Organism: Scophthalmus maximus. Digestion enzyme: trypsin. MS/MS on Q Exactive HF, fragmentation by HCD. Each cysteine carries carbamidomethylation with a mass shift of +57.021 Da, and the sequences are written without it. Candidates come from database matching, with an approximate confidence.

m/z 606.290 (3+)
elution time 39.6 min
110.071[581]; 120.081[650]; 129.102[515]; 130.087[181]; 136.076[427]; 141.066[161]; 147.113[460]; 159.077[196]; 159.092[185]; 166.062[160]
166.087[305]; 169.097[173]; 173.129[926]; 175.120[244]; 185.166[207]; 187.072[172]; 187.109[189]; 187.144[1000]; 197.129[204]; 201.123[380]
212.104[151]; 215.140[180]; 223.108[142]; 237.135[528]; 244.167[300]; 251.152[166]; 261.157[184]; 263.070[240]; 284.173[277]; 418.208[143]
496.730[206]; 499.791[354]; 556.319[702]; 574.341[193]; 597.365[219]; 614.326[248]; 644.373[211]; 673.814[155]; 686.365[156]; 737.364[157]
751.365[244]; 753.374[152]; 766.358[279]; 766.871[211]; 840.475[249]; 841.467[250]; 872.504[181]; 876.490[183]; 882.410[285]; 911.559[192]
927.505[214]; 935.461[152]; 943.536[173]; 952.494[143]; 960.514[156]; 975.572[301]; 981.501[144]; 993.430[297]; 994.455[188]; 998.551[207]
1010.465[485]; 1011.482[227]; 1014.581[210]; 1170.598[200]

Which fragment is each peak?
147.113 y1 +K, 284.173 y2 +H, 840.475 y7, 927.505 y8 +S, 1170.598 y10 +DQ, 766.358 y13++ +DM(+15.99)V, 187.072 b2 +AD, 129.102 y1-H2O, 130.087 y1-NH3, 159.077 a2, 110.071 immonium H, 159.092 immonium W

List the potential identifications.
* ADVDM(+15.99)VDQSGWSLLHK - very strong, 99%

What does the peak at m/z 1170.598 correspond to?
The signal at m/z 1170.598 corresponds to y10, namely the last 10 residues (DQSGWSLLHK), charge 1+.

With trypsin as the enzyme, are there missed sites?
No missed sites.

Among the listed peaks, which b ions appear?
b2.

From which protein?
Ubiquitin-conjugating enzyme E2 G1 (SMAX5B_004193, A0A2U9B9I8), residues 432 to 447; the same sequence is also encoded elsewhere (other genes: 2).